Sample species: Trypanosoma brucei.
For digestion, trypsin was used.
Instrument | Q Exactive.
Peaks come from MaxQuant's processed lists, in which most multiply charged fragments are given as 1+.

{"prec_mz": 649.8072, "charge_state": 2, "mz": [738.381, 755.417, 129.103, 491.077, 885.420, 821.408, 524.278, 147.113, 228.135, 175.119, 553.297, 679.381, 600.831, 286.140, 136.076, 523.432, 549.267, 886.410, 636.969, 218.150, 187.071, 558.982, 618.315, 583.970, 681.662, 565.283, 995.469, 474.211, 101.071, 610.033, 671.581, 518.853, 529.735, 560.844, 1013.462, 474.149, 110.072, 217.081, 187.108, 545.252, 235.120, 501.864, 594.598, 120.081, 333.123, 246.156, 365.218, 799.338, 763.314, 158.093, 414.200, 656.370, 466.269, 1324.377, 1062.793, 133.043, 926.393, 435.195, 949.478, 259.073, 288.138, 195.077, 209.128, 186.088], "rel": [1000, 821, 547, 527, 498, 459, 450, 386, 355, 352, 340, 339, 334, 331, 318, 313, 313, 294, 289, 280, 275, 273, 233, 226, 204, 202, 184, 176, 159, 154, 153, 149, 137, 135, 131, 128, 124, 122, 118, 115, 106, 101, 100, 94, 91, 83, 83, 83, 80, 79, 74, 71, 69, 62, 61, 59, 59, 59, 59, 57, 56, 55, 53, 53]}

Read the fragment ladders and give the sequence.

The precursor, m/z 649.8072 with charge state 2+, has neutral mass 1297.600 Da.

Beginning at water plus a proton (19.018), read the y ions from the C-terminus:
y1 147.113: +128.095 = K
y2 218.150: +71.037 = A
y3 365.218: +147.068 = F
y4 466.269: +101.051 = T
y5 553.297: +87.028 = S
y7 738.381: +185.084 = perhaps A + N, or G + Q (order unknown)
y8 885.420: +147.039 = M(+15.99)
y9 1013.462: +128.042 = Q
Whole peptide (MH+) minus the last y ion: 285.15 = perhaps E + R, or V + W (order unknown)

b series read N-terminus first; origin at a proton (1.007):
b(n) 187.071: +186.064 = perhaps W, or A + D, or E + G (order unknown)
b(n) 286.140: +99.069 = V
b(n) 414.200: +128.060 = Q

Combined: {186.064}VQM(+15.99){185.084}STFAK. These steps give only the mass of each gap.

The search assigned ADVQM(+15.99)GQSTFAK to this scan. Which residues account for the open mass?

186.064 = AD (calculated 186.064)
185.084 = GQ (calculated 185.080)
The peptide's calculated mass is 1297.597 Da.

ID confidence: very high
Fragment annotation: {"147.113": "y1", "218.150": "y2", "365.218": "y3", "466.269": "y4", "553.297": "y5", "738.381": "y7", "885.420": "y8", "1013.462": "y9", "187.071": "b2", "286.140": "b3", "414.200": "b4", "129.103": "y1-H2O", "949.478": "y9-CH4SO", "995.469": "y9-H2O", "333.123": "int(QM(+15.99)G)", "101.071": "Imm-Q", "120.081": "Imm-F"}